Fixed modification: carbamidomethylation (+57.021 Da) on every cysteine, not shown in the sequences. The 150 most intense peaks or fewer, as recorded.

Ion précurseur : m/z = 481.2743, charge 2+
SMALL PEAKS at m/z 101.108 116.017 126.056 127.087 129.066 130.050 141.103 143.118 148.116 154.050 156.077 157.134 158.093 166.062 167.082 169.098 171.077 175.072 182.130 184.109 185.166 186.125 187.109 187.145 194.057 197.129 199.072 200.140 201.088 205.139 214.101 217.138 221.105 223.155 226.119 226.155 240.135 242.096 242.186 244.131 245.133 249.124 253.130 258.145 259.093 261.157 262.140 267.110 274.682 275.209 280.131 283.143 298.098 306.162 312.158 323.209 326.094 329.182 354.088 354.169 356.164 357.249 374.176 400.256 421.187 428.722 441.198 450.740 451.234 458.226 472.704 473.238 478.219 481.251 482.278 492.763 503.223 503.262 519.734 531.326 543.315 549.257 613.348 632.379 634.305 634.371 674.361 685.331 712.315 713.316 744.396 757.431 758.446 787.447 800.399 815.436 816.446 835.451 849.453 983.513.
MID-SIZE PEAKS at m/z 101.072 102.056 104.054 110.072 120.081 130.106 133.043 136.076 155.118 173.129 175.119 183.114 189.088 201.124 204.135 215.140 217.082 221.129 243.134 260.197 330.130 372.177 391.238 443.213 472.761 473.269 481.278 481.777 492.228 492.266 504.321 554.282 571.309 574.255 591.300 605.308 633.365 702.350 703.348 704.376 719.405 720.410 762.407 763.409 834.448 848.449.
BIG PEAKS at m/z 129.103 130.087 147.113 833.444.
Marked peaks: 147.113: y1 +K, 260.197: y2 +L, 391.238: y3 +M, 504.321: y4 +I, 633.365: y5 +E, 762.407: y6 +E, 833.444: y7 +A, 200.140: b2 +KA, 329.182: b3 +E, 458.226: b4 +E, 571.309: b5 +I, 702.350: b6 +M, 815.436: b7 +L, 129.103: y1-H2O, 130.087: y1-NH3, 242.186: y2-H2O, 744.396: y6-H2O, 182.130: b2-H2O, 183.114: b2-NH3, 312.158: b3-NH3, 441.198: b4-NH3, 221.105: b4-NH3^2, 554.282: b5-NH3, 101.108: a1, 543.315: a5, 472.761: parent-NH3^2, 330.130: int AEE, 354.169: int EEI-H2O, 356.164: int EIM-H2O, 372.177: int EEI, 374.176: int EIM, 443.213: int AEEI, 102.056: immonium E, 104.054: immonium M, 130.106: y1-H2O M+1, 148.116: y1 M+1, 634.371: y5 M+1, 703.348: b6 M+1, 763.409: y6 M+1, 816.446: b7 M+1, 834.448: y7 M+1, 835.451: y7 M+2
Top hit: KAEEIMLK
ID confidence: 99%
Elemental formula: C42H76N10O13S
Theoretical neutral mass: 960.5314 Da
Intensity explained: 47%
Bonds covered: 7 of 7
Protein match: Anoctamin (LOC116301915, A0A6P8IJN5)
Neutral mass: 960.534 Da
Order not fixed by the main ion series: none

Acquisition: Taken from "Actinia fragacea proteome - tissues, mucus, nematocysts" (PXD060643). The sample originates from Actinia fragacea. Conditions of this sample: extract: SDT buffer protein extract, trypsin digest. The peptides result from digestion with trypsin. Note that the data were acquired on Q Exactive HF with HCD fragmentation.